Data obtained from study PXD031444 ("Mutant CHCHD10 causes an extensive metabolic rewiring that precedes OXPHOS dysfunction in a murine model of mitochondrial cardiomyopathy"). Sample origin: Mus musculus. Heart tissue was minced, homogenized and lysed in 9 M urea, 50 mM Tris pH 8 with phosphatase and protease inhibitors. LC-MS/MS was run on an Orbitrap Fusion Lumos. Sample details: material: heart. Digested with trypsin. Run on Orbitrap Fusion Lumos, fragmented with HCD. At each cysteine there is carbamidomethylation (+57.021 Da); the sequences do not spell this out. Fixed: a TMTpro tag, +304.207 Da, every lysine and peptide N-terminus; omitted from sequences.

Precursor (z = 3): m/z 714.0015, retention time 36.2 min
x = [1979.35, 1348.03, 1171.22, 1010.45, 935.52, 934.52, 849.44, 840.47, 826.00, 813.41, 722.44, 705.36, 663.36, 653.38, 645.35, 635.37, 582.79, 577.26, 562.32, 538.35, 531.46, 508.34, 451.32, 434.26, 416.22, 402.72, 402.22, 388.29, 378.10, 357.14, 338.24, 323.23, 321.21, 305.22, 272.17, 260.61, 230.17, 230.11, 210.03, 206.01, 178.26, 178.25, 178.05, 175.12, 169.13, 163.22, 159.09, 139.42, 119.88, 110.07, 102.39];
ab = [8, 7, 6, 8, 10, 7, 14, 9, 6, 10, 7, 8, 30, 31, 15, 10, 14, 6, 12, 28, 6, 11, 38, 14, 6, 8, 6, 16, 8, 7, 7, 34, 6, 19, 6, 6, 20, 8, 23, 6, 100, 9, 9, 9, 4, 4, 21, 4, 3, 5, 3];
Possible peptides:
  EAGTWM[Oxidation]DDTCDSK: 0.99
Elemental formula: C76[13C]14H140N18[15N]4O33S2 | Theoretical neutral mass: 2138.9746 Da | Mass error: +3.8 ppm | Intensity explained: 38% | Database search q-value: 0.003 | Neutral mass: 2138.983 Da | Order not shown by the fragments: A2-G3, M6-T9
Peak identities: 159.09 is imm W; 230.11 is int. AGT; 305.22 is tag ion; 378.10 is int. M[Oxidation]DD; 434.26 is b1; 451.32 is y1; 538.35 is y2; 562.32 is b3; 635.37 is y3-H2O; 645.35 is b4-H2O; 653.38 is y3; 663.36 is b4; 813.41 is y4; 849.44 is b5